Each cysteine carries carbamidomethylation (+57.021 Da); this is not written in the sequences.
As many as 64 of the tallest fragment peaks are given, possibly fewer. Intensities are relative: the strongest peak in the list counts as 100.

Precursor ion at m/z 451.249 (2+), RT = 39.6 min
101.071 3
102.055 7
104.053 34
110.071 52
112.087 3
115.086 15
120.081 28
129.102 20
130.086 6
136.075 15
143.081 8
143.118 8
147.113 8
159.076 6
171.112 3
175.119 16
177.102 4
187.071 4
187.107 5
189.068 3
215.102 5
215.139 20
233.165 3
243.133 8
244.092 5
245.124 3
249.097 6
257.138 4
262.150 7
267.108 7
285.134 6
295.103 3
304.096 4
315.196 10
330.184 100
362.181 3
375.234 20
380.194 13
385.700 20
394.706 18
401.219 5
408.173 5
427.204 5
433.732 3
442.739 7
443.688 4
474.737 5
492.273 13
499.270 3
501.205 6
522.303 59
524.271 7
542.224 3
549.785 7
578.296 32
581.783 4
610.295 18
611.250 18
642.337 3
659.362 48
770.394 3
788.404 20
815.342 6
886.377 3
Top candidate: IEHFISR (prob. 99%)
Formula: C41H64N12O11 | Bond coverage: 6 of 6 | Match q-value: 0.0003
Peak annotations: 102.055 (E immonium), 110.071 (H immonium), 112.087 (R-NH3 immonium), 120.081 (F immonium), 175.119 (y(1)), 215.139 (a(2)), 243.133 (b(2)), 245.124 (y(2)-NH3), 249.097 (int. EH-H2O), 257.138 (int. HF-CO), 262.150 (y(2)), 267.108 (int. EH), 285.134 (int. HF), 330.184 (y(5)^2+), 362.181 (b(3)-H2O), 375.234 (y(3)), 380.194 (b(3)), 385.700 (y(6)-H2O^2+), 394.706 (y(6)^2+), 442.739 (prec-NH3^2+), 522.303 (y(4)), 642.337 (y(5)-NH3), 659.362 (y(5)), 770.394 (y(6)-H2O), 788.404 (y(6))

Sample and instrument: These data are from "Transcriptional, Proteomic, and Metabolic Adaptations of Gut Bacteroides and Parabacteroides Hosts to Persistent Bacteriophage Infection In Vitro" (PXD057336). The study asks how gut Bacteroides and Parabacteroides hosts adapt to persistent phage infection (crAss-like and other phages), allowing phage and host to coexist. Four phage-host pairs were serially co-cultured with phage, or without phage as controls, for 5 days in FAB medium, with 4 biological replicates each. Cell pellets and culture supernatants were collected at mid-log phase on day 5 for proteomics. Proteins were digested with trypsin. The instrument in this experiment was Orbitrap Exploris 480; ions were fragmented by HCD.